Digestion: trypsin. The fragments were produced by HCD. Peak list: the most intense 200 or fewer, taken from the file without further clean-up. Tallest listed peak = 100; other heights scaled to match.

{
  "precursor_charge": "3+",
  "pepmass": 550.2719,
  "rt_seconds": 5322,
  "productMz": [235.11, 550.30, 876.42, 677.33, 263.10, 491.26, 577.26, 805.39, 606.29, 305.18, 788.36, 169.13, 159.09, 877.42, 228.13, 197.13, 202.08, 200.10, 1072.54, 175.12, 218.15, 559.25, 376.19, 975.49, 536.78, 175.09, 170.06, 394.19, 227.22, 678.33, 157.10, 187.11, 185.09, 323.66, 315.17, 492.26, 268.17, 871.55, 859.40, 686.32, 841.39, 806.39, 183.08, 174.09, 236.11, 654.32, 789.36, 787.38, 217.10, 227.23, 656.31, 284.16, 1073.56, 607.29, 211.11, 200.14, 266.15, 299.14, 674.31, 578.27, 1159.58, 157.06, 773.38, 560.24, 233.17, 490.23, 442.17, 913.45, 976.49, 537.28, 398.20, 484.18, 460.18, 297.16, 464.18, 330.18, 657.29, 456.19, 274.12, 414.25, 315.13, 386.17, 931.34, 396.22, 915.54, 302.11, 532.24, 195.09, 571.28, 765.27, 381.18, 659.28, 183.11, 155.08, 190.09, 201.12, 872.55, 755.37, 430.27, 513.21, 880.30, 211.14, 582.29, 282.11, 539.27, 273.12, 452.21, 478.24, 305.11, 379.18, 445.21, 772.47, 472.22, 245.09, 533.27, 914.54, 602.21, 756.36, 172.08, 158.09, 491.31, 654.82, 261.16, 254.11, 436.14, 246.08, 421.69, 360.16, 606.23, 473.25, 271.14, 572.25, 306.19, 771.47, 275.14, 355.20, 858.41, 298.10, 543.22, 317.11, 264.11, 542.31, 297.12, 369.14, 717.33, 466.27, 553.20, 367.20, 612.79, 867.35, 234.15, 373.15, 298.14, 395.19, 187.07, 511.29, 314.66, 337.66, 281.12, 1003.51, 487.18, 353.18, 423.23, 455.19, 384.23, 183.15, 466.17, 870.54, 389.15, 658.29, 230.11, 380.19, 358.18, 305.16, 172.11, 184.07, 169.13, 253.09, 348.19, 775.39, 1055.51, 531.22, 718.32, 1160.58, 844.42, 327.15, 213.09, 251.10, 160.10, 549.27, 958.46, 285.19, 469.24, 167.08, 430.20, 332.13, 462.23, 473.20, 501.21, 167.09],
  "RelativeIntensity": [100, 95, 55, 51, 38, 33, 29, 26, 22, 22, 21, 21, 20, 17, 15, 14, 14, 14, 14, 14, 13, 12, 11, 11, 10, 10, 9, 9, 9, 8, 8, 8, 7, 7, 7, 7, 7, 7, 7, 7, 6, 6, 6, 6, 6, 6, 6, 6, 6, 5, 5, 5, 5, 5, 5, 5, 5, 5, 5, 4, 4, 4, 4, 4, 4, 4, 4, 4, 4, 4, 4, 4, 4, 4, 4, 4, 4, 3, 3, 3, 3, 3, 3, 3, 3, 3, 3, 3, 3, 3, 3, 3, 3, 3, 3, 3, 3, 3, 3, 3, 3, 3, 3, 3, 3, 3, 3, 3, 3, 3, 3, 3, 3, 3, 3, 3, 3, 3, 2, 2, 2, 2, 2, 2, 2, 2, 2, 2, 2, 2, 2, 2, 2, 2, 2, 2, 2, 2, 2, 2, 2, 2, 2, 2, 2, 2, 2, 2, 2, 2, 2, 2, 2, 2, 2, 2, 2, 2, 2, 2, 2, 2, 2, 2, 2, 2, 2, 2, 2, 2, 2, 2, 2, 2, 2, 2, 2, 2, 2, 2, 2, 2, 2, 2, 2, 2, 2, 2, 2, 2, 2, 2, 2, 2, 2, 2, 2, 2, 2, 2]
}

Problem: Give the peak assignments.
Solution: 157.10 (int SP-CO), 159.09 (immonium W), 160.10 (immonium W M+1), 167.08 (int SP-H2O), 169.13 (int PV-CO), 172.11 (int AQ-CO), 174.09 (int NS-CO), 184.07 (int NS-H2O), 185.09 (int SP), 187.07 (int AD), 197.13 (int PV), 200.10 (int AQ), 200.14 (y2-H2O), 201.12 (y2-NH3), 202.08 (int NS), 218.15 (y2), 228.13 (int IN), 233.17 (int FI-CO), 235.11 (a2), 236.11 (a2 M+1), 245.09 (b2-H2O), 261.16 (int FI), 263.10 (b2), 264.11 (b2 M+1), 266.15 (int SPV-H2O), 268.17 (int PVA), 271.14 (int AQA), 274.12 (int WS), 281.12 (int NSP-H2O), 284.16 (int SPV), 297.16 (int INS-H2O), 299.14 (int NSP), 302.11 (int DW), 305.18 (y3), 306.19 (y3 M+1), 315.13 (int QAD), 315.17 (int INS), 348.19 (a3), 355.20 (int SPVA), 358.18 (b3-H2O), 373.15 (int ADW), 376.19 (b3), 386.17 (int AQAD), 389.15 (int DWS), 394.19 (y7-H2O^2), 396.22 (int PVAQ), 398.20 (int NSPV), 430.20 (y8-NH3^2), 460.18 (int ADWS), 462.23 (a4), 472.22 (b4-H2O), 473.20 (b4-NH3), 473.25 (y4-H2O), 490.23 (b4), 491.26 (y4), 492.26 (y4 M+1), 501.21 (int QADW), 536.78 (y10^2), 537.28 (y10^2 M+1), 549.27 (a5), 559.25 (b5-H2O), 560.24 (b5-NH3), 577.26 (b5), 578.27 (b5 M+1), 582.29 (int PVAQAD), 606.29 (y5), 607.29 (y5 M+1), 656.31 (b6-H2O), 657.29 (b6-NH3), 658.29 (b6-NH3 M+1), 674.31 (b6), 677.33 (y6), 678.33 (y6 M+1), 755.37 (b7-H2O), 756.36 (b7-NH3), 773.38 (b7), 787.38 (y7-H2O), 788.36 (y7-NH3), 789.36 (y7-NH3 M+1), 805.39 (y7), 806.39 (y7 M+1), 844.42 (b8), 858.41 (y8-H2O), 859.40 (y8-NH3), 876.42 (y8), 877.42 (y8 M+1), 958.46 (y9-NH3), 975.49 (y9), 976.49 (y9 M+1), 1055.51 (y10-NH3), 1072.54 (y10), 1073.56 (y10 M+1), 1159.58 (y11), 1160.58 (y11 M+1)

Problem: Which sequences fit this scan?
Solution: DFINSPVAQADWSAK (high)

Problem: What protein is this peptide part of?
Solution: Myosin-11a isoform X1 (myh11a, A0A8M9QFE6), residues 18 to 32.

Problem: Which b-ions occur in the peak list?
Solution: b2, b3, b4, b5, b6, b7 and b8.

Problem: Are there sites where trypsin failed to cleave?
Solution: It has none.

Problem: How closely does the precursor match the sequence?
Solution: m/z (calc) = 550.2704; error = +2.8 ppm.